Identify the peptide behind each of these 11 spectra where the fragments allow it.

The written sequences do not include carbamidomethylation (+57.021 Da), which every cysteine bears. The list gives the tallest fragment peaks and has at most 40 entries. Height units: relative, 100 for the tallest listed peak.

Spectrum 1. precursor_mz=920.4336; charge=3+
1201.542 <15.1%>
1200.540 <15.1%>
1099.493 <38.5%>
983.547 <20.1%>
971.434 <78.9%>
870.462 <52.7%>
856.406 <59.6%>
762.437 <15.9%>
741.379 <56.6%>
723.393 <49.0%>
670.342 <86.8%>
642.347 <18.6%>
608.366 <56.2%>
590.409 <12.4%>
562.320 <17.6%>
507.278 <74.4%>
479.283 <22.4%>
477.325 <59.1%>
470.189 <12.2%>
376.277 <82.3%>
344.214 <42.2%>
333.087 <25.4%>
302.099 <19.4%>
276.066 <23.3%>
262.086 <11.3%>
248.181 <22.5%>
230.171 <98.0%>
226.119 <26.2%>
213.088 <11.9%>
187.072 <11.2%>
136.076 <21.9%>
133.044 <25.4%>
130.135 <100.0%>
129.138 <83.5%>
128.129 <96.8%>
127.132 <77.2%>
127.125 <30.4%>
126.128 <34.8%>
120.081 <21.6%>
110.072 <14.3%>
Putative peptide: not identified

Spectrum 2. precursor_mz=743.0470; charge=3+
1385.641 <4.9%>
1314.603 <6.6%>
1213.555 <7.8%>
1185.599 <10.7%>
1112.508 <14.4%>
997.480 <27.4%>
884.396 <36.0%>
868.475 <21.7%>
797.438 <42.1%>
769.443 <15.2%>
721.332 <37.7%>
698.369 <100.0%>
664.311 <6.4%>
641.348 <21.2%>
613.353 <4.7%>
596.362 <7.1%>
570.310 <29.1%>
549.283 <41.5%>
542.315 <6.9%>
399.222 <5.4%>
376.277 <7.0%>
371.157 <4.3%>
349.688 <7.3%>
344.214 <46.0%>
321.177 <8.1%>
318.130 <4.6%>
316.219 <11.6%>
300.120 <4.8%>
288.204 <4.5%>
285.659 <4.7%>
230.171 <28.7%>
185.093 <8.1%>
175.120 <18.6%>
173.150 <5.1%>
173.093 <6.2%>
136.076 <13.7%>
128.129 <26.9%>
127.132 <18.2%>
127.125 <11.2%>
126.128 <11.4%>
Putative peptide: unassigned

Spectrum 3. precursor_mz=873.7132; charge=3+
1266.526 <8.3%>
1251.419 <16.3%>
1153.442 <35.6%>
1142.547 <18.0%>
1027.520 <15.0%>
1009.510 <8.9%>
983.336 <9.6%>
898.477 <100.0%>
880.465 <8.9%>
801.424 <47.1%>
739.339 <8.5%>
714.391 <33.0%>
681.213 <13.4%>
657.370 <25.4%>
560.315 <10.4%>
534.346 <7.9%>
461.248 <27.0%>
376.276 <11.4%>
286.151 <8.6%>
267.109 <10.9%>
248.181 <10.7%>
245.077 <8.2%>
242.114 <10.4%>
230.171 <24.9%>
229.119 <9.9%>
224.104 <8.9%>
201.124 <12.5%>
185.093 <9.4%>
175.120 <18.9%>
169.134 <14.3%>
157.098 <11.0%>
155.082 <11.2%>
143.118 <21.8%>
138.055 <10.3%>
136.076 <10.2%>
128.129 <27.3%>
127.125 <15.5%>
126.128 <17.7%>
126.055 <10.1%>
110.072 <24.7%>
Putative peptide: no confident match

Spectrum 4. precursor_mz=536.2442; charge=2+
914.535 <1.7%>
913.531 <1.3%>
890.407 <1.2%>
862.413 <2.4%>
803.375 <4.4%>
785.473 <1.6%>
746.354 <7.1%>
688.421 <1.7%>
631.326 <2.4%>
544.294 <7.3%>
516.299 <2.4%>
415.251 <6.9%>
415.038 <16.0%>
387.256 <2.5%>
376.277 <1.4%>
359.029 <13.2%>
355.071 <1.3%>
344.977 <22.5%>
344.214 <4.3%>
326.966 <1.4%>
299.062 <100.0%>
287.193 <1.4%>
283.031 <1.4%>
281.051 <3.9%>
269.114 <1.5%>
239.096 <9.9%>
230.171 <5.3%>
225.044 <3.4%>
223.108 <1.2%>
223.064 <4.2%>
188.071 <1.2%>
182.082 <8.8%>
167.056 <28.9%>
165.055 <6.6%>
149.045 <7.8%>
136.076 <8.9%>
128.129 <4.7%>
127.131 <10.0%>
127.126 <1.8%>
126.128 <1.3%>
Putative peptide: no confident match

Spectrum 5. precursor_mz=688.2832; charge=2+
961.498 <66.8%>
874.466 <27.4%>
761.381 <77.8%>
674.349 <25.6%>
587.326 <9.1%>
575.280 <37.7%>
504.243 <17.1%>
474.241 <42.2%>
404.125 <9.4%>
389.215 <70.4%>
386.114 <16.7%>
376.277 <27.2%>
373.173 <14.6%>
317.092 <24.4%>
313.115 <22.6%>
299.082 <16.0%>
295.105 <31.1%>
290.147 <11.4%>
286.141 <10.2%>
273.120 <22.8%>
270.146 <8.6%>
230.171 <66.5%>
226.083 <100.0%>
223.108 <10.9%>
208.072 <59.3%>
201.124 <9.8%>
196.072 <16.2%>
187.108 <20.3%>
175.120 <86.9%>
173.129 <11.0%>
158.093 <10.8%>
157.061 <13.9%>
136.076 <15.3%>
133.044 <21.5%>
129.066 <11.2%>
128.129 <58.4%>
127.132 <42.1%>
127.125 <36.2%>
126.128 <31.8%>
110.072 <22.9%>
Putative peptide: SS(+79.97)CSLSVADVDR - tentative, 60%; S(+79.97)SCSLSVADVDR - speculative, 35%
Too few site-determining ions to place the modification firmly.
Interpreted peaks for the first candidate: {"175.120": "y1", "761.381": "y7", "389.215": "y3", "961.498": "y9", "575.280": "y5", "874.466": "y8", "674.349": "y6", "317.092": "b3-H3PO4", "273.120": "y2-NH3", "133.044": "C(cam) immonium", "187.108": "internal SV", "504.243": "y4", "373.173": "internal SVAD", "157.061": "b2-H3PO4", "290.147": "y2", "173.129": "internal SL-CO", "158.093": "y1-NH3", "286.141": "internal VAD", "201.124": "internal SL", "404.125": "b4-H3PO4"}

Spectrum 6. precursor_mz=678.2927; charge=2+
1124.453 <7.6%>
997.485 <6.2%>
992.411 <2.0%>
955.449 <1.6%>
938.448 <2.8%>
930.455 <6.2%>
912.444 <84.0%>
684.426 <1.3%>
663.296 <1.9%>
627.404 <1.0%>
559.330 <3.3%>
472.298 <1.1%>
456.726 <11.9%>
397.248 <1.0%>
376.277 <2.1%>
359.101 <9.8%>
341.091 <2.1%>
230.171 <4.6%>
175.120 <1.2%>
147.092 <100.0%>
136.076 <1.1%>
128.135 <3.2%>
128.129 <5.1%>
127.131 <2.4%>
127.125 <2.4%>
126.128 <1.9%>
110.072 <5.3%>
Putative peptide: unassigned

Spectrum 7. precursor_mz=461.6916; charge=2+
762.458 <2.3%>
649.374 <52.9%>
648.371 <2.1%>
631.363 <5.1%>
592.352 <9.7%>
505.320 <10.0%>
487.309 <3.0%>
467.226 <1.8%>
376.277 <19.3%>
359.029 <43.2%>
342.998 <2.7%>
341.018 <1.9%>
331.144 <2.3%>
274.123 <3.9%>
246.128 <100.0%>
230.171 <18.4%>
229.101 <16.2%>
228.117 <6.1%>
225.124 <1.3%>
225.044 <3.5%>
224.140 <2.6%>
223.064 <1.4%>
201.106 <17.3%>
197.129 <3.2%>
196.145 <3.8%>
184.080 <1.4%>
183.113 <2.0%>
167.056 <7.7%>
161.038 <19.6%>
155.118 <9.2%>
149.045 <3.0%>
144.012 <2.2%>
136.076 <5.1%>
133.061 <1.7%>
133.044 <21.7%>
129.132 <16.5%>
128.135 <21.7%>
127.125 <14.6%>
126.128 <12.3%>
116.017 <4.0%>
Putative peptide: unassigned

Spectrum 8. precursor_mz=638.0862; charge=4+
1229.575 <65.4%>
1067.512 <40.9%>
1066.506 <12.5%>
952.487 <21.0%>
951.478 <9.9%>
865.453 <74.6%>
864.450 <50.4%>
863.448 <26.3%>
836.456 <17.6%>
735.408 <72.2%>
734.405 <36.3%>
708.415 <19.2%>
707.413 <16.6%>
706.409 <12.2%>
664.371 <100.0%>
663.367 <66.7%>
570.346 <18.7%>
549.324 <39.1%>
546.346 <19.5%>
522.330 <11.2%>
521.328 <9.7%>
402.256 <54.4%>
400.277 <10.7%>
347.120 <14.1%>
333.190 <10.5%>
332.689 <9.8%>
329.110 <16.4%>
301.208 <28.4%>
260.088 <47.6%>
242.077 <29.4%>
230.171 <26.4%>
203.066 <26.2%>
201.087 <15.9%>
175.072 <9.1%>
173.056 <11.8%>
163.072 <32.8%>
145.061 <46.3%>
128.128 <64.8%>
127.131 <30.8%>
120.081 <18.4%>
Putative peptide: unidentified

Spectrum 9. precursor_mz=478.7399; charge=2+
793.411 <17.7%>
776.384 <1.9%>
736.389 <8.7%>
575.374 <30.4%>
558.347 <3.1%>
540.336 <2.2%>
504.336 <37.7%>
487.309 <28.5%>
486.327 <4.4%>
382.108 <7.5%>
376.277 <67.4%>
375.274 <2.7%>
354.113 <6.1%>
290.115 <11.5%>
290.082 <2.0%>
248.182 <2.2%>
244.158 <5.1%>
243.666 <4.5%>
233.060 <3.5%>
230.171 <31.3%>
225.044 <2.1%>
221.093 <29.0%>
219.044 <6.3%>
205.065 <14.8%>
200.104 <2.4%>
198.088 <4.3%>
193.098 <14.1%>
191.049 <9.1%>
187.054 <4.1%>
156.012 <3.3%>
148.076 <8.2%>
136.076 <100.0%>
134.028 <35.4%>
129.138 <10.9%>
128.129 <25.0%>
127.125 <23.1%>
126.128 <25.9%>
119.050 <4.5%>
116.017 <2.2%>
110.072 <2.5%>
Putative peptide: not identified

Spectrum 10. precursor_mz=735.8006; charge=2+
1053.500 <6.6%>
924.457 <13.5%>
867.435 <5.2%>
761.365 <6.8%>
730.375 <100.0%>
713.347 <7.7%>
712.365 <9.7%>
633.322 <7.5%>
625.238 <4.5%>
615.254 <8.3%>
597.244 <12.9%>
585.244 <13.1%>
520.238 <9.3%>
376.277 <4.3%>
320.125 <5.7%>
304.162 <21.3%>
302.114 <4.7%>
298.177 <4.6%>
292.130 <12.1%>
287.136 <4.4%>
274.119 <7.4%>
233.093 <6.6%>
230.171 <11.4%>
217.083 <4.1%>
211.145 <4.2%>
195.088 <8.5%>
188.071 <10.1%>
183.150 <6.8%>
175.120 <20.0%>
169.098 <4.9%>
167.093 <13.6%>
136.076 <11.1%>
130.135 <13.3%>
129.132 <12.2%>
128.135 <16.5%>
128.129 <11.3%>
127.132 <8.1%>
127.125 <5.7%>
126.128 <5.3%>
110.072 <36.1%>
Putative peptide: S(+79.97)SYEGHPLSEER - tentative, 50%; SS(+79.97)YEGHPLSEER - tentative, 50%
Too few site-determining ions to place the modification firmly.
Interpreted peaks for the first candidate: {"730.375": "y6", "110.072": "H immonium", "304.162": "y2", "175.120": "y1", "167.093": "internal GH-CO", "924.457": "y8", "136.076": "Y immonium", "712.365": "y6-H2O", "520.238": "y4", "195.088": "internal GH", "713.347": "y6-NH3", "633.322": "y5", "183.150": "internal PL-CO", "1053.500": "y9", "320.125": "b3-H3PO4", "867.435": "y7", "298.177": "internal PLS", "287.136": "y2-NH3", "211.145": "internal PL", "217.083": "internal SE"}

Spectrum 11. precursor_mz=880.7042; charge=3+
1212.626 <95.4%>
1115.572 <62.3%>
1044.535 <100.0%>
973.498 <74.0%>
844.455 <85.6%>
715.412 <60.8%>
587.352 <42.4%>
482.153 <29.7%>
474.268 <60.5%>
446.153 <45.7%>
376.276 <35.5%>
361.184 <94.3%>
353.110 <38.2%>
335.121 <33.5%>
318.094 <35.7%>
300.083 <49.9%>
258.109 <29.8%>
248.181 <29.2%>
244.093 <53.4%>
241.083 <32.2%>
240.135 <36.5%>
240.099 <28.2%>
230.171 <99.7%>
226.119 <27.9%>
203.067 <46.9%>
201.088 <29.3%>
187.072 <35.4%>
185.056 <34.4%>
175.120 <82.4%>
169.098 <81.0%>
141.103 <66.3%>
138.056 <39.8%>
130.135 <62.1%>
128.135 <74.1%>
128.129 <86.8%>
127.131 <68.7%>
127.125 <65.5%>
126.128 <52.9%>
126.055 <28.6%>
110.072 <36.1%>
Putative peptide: DSDQVAQSDGEES(+79.97)PAAEEQLLGER - fair, 80%; DSDQVAQS(+79.97)DGEESPAAEEQLLGER - speculative, 20%
Too few site-determining ions to place the modification firmly.
Interpreted peaks for the first candidate: {"1044.535": "y9", "1212.626": "y11", "361.184": "y3", "844.455": "y7", "175.120": "y1", "169.098": "internal PA", "973.498": "y8", "141.103": "internal PA-CO", "1115.572": "y10", "715.412": "y6", "474.268": "y4", "244.093": "internal DQ", "300.083": "b3-H2O", "203.067": "b2", "446.153": "b4", "587.352": "y5", "240.135": "internal PAA", "318.094": "b3", "187.072": "internal GE", "185.056": "b2-H2O", "258.109": "internal EQ", "201.088": "internal AE", "240.099": "internal EQ-H2O"}

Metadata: The sample material stems from Mus musculus.